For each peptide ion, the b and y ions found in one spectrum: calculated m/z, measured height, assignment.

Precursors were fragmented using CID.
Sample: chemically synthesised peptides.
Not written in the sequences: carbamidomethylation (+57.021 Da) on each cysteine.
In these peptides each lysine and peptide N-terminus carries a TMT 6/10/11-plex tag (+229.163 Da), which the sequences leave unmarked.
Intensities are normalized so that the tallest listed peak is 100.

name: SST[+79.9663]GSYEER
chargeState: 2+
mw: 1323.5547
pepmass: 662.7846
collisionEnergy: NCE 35
mz: [304.162, 317.202, 404.234, 433.204, 585.248, 596.267, 642.270, 683.299, 729.302, 740.321, 892.365, 1008.367, 1021.408, 1150.450]
i: [31, 4, 3, 7, 11, 23, 3, 4, 5, 100, 3, 1, 21, 7]
assignment: ["y2", "b1", "b2", "y3", "b3", "y4", "b4", "y5", "b5", "y6", "b6", "y8", "b7", "b8"]

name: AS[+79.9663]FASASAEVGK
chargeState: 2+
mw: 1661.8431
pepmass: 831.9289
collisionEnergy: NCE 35
mz: [301.207, 376.276, 433.297, 468.206, 489.277, 532.366, 615.274, 661.408, 686.311, 732.445, 773.343, 819.477, 844.380, 890.514, 931.412, 977.547, 1002.450, 1048.584, 1131.492, 1195.652, 1230.561, 1287.582, 1362.650]
i: [23, 31, 68, 17, 17, 70, 12, 36, 51, 48, 5, 42, 4, 55, 7, 78, 6, 65, 23, 100, 23, 11, 7]
assignment: ["b1", "y1", "y2", "b2", "y8 2+", "y3", "b3", "y4", "b4", "y5", "b5", "y6", "b6", "y7", "b7", "y8", "b8", "y9", "b9", "y10", "b10", "b11", "y11"]

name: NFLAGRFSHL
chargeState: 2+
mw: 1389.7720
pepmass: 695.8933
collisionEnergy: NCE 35
mz: [269.161, 344.213, 356.193, 358.696, 444.766, 450.756, 491.282, 503.261, 518.300, 524.290, 561.817, 604.366, 630.346, 659.362, 675.403, 716.384, 732.424, 787.421, 888.525, 900.505, 1035.594, 1047.573, 1122.626]
i: [6, 21, 4, 1, 9, 2, 22, 8, 3, 2, 8, 24, 100, 10, 19, 16, 3, 28, 9, 26, 2, 21, 8]
assignment: ["y2", "b1", "y3", "y6 2+", "b6 2+", "y8 2+", "b2", "y4", "b7 2+", "y9 2+", "b8 2+", "b3", "b9 2+", "y5", "b4", "y6", "b5", "y7", "b6", "y8", "b7", "y9", "b8"]

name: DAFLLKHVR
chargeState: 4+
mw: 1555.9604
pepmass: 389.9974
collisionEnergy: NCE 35
mz: [175.119, 206.127, 256.840, 274.187, 294.534, 332.229, 345.197, 381.252, 384.756, 404.931, 411.246, 416.234, 428.601, 441.298, 461.624, 497.840, 563.303, 571.374, 573.868, 676.387]
i: [6, 9, 7, 6, 13, 15, 7, 13, 47, 6, 21, 22, 4, 100, 4, 51, 41, 2, 15, 21]
assignment: ["y1", "y3 2+", "y4 3+", "y2", "y5 3+", "y6 3+", "b1", "y7 3+", "y4 2+", "y8 3+", "y3", "b2", "b7 3+", "y5 2+", "b8 3+", "y6 2+", "b3", "y7 2+", "b6 2+", "b4"]

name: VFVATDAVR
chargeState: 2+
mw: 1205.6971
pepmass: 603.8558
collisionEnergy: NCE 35
mz: [175.119, 230.629, 274.187, 329.239, 345.224, 460.251, 476.307, 561.299, 575.375, 632.336, 646.413, 731.405, 747.460, 862.487, 878.473, 933.524, 1032.593]
i: [7, 20, 1, 24, 79, 3, 18, 5, 19, 11, 14, 13, 6, 100, 54, 22, 15]
assignment: ["y1", "y4 2+", "y2", "b1", "y3", "y4", "b2", "y5", "b3", "y6", "b4", "y7", "b5", "b6", "y8", "b7", "b8"]

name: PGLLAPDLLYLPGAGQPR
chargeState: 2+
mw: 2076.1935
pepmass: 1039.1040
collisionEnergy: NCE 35
mz: [384.244, 457.252, 497.328, 528.289, 585.310, 610.413, 681.450, 682.363, 778.502, 795.447, 893.529, 958.510, 1006.613, 1071.595, 1119.698, 1184.679, 1282.761, 1299.706, 1395.845, 1396.758, 1467.795, 1580.880, 1693.964, 1750.985, 1806.036, 1903.089]
i: [15, 1, 41, 1, 1, 56, 50, 40, 2, 12, 36, 13, 10, 8, 12, 54, 17, 5, 19, 100, 35, 17, 2, 2, 2, 2]
assignment: ["b2", "y4", "b3", "y5", "y6", "b4", "b5", "y7", "b6", "y8", "b7", "y9", "b8", "y10", "b9", "y11", "b10", "y12", "b11", "y13", "y14", "y15", "y16", "y17", "b16", "b17"]

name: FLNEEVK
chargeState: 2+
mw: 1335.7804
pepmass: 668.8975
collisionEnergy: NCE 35
mz: [376.276, 377.239, 475.344, 490.323, 604.366, 733.408, 847.472, 862.451, 960.556, 961.519]
i: [61, 80, 68, 45, 100, 75, 66, 72, 64, 80]
assignment: ["y1", "b1", "y2", "b2", "b3", "b4", "y5", "b5", "y6", "b6"]

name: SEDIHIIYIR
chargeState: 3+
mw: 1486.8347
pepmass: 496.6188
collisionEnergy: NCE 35
mz: [175.119, 288.203, 406.211, 407.750, 446.245, 451.266, 462.753, 464.292, 519.295, 521.806, 561.272, 564.350, 586.327, 600.827, 657.369, 674.356, 677.434, 811.415, 814.493]
i: [2, 3, 60, 26, 3, 12, 21, 84, 4, 2, 100, 43, 4, 4, 1, 29, 51, 3, 1]
assignment: ["y1", "y2", "b5 2+", "y6 2+", "b2", "y3", "b6 2+", "y7 2+", "b7 2+", "y8 2+", "b3", "y4", "y9 2+", "b8 2+", "b9 2+", "b4", "y5", "b5", "y6"]

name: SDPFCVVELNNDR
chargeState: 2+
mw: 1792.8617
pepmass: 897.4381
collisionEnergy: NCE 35
mz: [317.202, 404.189, 432.229, 518.232, 631.316, 676.350, 760.358, 836.381, 859.427, 935.449, 958.495, 1034.518, 1118.526, 1163.560, 1265.594, 1276.645, 1362.647, 1390.687, 1477.674, 1619.757]
i: [6, 1, 90, 3, 18, 4, 8, 6, 7, 7, 5, 10, 5, 16, 1, 5, 100, 2, 3, 14]
assignment: ["b1", "y3", "b2", "y4", "y5", "b4", "y6", "b5", "y7", "b6", "y8", "b7", "y9", "b8", "y10", "b9", "y11", "b10", "y12", "b12"]

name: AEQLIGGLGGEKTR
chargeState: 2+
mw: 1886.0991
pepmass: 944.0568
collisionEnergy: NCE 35
mz: [301.207, 430.250, 552.322, 558.308, 608.864, 633.424, 665.406, 671.393, 729.435, 762.467, 784.477, 793.957, 806.477, 819.489, 841.498, 857.001, 876.510, 898.520, 989.594, 1011.604, 1046.616, 1068.625, 1103.637, 1125.646, 1216.721, 1254.689, 1329.805, 1457.864, 1586.906, 1611.947, 1712.995]
i: [7, 28, 5, 56, 2, 26, 2, 74, 18, 5, 54, 11, 9, 9, 22, 16, 36, 29, 10, 20, 23, 8, 100, 5, 53, 17, 23, 16, 10, 3, 11]
assignment: ["b1", "b2", "y9 2+", "b3", "y10 2+", "y3", "y11 2+", "b4", "y12 2+", "y4", "b5", "y13 2+", "b12 2+", "y5", "b6", "b13 2+", "y6", "b7", "y7", "b8", "y8", "b9", "y9", "b10", "y10", "b11", "y11", "y12", "y13", "b12", "b13"]

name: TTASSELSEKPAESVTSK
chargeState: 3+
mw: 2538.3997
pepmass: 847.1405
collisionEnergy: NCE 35
mz: [282.681, 331.218, 332.216, 375.732, 376.276, 432.266, 440.253, 463.308, 475.771, 503.303, 564.355, 590.335, 663.424, 677.367, 702.927, 746.917, 750.456, 767.448, 795.443, 806.409, 810.964, 830.962, 867.506, 879.498, 895.483, 919.493, 932.027, 938.999, 950.536, 975.543, 988.533, 1006.525, 1019.059, 1039.057, 1047.588, 1054.578, 1082.573, 1105.102, 1135.568, 1492.826]
i: [1, 3, 1, 5, 12, 5, 2, 8, 3, 6, 31, 10, 6, 5, 29, 100, 29, 13, 5, 22, 9, 12, 14, 8, 27, 8, 8, 6, 8, 6, 19, 14, 4, 4, 73, 7, 2, 17, 15, 2]
assignment: ["y3 2+", "b1", "y4 2+", "y5 2+", "y1", "b2", "y6 2+", "y2", "y7 2+", "b3", "y3", "b4", "y4", "b5", "y9 2+", "b10 2+", "y5", "y10 2+", "b11 2+", "b6", "y11 2+", "b12 2+", "y12 2+", "y6", "b13 2+", "b7", "y13 2+", "b14 2+", "y7", "y14 2+", "b15 2+", "b8", "y15 2+", "b16 2+", "y8", "y16 2+", "b17 2+", "y17 2+", "b9", "b10"]